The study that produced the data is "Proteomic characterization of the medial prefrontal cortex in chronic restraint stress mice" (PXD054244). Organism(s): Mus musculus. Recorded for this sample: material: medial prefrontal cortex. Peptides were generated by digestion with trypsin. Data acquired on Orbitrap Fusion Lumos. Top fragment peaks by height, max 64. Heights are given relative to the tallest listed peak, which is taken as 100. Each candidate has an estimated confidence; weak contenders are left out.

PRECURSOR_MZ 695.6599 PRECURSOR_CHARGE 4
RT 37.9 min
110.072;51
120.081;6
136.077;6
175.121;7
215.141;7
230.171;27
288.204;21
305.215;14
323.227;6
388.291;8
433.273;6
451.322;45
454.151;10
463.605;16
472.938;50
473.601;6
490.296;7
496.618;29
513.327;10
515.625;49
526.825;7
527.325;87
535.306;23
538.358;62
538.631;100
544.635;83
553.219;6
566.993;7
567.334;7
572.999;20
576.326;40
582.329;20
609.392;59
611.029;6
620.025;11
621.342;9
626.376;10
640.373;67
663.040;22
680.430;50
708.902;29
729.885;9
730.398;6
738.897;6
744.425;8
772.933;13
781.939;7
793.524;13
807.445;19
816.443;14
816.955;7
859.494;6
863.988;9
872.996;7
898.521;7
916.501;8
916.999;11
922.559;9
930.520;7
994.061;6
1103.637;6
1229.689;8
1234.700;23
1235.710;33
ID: [TMTpro]-QGMK[TMTpro]PEHAGSLIELAASK[TMTpro] (confidence 0.99)
Modified residues: a TMTpro tag on the N-terminus, a TMTpro tag on K4 and a TMTpro tag on K18; Calculated mass: 2778.5884 Da; Intensity explained: 66%; Bond coverage: 16 of 17; Species: Mus musculus
Marked peaks: y1 = 451.322, y2 = 538.358, y3 = 609.392, y4 = 680.430, y5 = 793.524, y6 = 922.559, y14++ = 863.988, y14+++ = 576.326, b1 = 433.273, b2 = 490.296, b3 = 621.342, b4++ = 527.325, b6++ = 640.373, b7++ = 708.902, b7+++ = 472.938, b8++ = 744.425, b8+++ = 496.618, b9++ = 772.933, b9+++ = 515.625, b10++ = 816.443, b10+++ = 544.635, b11++ = 872.996, b11+++ = 582.329, b12+++ = 620.025, b13++ = 994.061, b13+++ = 663.040, b5-NH3++ = 567.334, b10-H2O++ = 807.445, Imm-H = 110.072, tag ion = 305.215